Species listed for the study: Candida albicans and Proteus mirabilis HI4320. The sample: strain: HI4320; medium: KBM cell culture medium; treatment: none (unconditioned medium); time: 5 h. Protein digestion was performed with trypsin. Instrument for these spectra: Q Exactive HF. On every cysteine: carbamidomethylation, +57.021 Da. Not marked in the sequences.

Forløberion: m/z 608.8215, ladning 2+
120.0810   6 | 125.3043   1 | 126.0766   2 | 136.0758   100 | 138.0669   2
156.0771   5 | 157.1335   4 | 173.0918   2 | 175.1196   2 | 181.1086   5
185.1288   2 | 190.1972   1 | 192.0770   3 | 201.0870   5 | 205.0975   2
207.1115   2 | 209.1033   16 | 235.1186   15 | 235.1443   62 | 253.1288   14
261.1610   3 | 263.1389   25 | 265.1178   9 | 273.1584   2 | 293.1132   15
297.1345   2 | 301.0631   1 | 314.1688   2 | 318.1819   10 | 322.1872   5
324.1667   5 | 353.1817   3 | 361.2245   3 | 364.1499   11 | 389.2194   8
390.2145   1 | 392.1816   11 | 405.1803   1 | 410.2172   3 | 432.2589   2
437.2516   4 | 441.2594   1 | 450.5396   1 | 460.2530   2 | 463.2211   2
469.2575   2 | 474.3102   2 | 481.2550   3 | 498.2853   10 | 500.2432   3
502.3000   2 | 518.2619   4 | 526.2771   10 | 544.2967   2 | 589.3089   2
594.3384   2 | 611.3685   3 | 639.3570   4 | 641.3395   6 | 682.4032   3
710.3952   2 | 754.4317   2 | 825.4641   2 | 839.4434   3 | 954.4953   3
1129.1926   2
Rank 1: VYEAIGFIAHP
Assignment confidence: 0.99
PTMs: none
Elemental formula: C59H85N13O15
Precursor mass error: -0.3 ppm
Explained intensity: 79%
Bond coverage: 7 of 10
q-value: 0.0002
Source protein: Tryptophan--tRNA ligase (trpS, B4F0B6)
Protein's organism: Proteus mirabilis
Measured neutral mass: 1215.628 Da
Order not fixed by the main ion series: V1-Y2, G6-F7, H10-P11
Annotated peaks:
- 253.1288: y2
- 324.1667: y3
- 437.2516: y4
- 641.3395: y6
- 754.4317: y7
- 825.4641: y8
- 954.4953: y9
- 263.1389: b2
- 392.1816: b3
- 463.2211: b4
- 235.1186: y2-18
- 235.1443: a2
- 157.1335: AI-28 internal
- 173.0918: EA-28 internal
- 181.1086: AH-28 internal
- 185.1288: AI internal
- 201.0870: EA internal
- 205.0975: GF internal
- 209.1033: AH internal
- 261.1610: FI internal
- 265.1178: YE-28 internal
- 293.1132: YE internal
- 314.1688: EAI internal
- 318.1819: IGF internal
- 322.1872: IAH internal
- 364.1499: YEA internal
- 389.2194: AIGF internal
- 469.2575: FIAH internal
- 120.0810: immonium F
- 136.0758: immonium Y